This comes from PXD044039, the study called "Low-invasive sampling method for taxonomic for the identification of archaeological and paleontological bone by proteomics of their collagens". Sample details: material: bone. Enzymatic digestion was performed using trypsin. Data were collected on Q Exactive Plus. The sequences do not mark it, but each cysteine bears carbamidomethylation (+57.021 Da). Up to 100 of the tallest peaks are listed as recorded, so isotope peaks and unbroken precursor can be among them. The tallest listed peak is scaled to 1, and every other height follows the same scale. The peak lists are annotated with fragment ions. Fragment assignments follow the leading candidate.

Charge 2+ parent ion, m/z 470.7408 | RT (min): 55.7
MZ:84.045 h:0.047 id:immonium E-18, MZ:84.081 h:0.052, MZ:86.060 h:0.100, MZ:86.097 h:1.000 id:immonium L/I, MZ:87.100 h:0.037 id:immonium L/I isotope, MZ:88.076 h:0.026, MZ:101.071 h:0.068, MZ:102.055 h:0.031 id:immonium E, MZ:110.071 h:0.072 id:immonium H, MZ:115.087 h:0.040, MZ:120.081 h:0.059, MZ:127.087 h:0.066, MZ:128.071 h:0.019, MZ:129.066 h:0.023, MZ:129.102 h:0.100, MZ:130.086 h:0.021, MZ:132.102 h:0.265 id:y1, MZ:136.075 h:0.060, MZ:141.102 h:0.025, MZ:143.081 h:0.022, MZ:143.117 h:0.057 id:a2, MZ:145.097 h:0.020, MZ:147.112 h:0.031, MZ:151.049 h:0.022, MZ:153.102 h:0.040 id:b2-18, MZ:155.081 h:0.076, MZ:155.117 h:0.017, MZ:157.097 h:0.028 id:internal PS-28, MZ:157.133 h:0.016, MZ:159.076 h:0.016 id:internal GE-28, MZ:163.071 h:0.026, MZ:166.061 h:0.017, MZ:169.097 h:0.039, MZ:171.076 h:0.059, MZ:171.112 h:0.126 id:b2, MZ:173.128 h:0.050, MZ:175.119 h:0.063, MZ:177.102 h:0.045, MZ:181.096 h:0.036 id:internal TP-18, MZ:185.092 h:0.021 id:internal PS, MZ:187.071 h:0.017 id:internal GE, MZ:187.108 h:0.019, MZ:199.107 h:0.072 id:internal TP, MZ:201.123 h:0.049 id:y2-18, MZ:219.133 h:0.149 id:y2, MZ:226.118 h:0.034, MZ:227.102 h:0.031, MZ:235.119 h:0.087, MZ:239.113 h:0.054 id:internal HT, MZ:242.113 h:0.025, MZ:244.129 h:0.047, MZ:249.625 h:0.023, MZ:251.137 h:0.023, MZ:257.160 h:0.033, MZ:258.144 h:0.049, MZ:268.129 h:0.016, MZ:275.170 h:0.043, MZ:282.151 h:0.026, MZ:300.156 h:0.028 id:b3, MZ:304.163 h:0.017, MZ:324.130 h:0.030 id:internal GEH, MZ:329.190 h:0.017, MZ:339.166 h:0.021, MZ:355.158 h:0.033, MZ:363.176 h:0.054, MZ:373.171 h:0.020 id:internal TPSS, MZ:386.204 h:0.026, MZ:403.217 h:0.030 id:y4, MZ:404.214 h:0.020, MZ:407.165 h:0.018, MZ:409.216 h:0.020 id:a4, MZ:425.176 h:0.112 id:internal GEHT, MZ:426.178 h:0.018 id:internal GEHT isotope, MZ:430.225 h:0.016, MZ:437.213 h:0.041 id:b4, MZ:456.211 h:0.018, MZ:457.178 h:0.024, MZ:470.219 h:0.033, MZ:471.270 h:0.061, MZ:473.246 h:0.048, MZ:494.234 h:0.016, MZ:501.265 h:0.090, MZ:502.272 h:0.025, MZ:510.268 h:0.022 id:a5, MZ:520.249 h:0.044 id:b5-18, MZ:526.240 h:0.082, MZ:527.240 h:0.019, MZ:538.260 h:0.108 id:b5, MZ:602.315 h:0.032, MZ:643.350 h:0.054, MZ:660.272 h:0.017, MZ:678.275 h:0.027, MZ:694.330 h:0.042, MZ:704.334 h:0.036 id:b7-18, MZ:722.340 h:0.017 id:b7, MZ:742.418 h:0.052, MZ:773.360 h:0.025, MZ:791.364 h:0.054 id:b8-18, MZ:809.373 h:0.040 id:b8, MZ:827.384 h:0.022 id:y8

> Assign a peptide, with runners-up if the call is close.
IGEHTPSSL
Confidence: confident, 99%

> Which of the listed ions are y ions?
y1, y2, y4 and y8.

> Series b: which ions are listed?
b2, b3, b4, b5, b7 and b8.